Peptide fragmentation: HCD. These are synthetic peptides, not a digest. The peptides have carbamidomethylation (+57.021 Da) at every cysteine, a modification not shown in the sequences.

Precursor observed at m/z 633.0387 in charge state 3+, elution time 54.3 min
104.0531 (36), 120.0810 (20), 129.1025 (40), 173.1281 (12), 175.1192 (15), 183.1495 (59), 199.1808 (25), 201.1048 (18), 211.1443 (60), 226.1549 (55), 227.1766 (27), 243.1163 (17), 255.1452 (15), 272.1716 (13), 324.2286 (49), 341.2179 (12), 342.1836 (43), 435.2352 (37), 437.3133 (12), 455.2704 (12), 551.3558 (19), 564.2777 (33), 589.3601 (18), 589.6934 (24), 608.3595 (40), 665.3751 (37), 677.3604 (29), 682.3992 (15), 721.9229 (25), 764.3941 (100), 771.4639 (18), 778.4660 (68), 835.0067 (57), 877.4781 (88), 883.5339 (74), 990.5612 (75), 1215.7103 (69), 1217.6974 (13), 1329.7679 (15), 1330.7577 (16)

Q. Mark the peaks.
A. 175.1192 (y1 +R); 272.1716 (y2 +P); 435.2352 (y3 +Y); 564.2777 (y4 +E); 677.3604 (y5 +L); 764.3941 (y6 +S); 877.4781 (y7 +L); 990.5612 (y8 +L); 1215.7103 (y10 +PK); 608.3595 (y10++); 665.3751 (y11++ +N); 721.9229 (y12++ +L); 778.4660 (y13++ +L); 835.0067 (y14++ +L); 883.5339 (y15++ +P); 589.3601 (y15+++); 342.1836 (b3 +MPL); 455.2704 (b4 +L); 682.3992 (b6 +LN); 255.1452 (y2-NH3); 201.1048 (a2); 183.1495 (internal PL-CO); 199.1808 (internal LL-CO); 211.1443 (internal PL); 226.1549 (internal PK); 227.1766 (internal LL); 324.2286 (internal PLL); 341.2179 (internal LLN); 437.3133 (internal PLLL); 551.3558 (internal PLLLN); 104.0531 (M immonium); 589.6934 (y15+++ 13C)

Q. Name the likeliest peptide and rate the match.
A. {"MPLLLNPKLLSLEYPR": "99%"}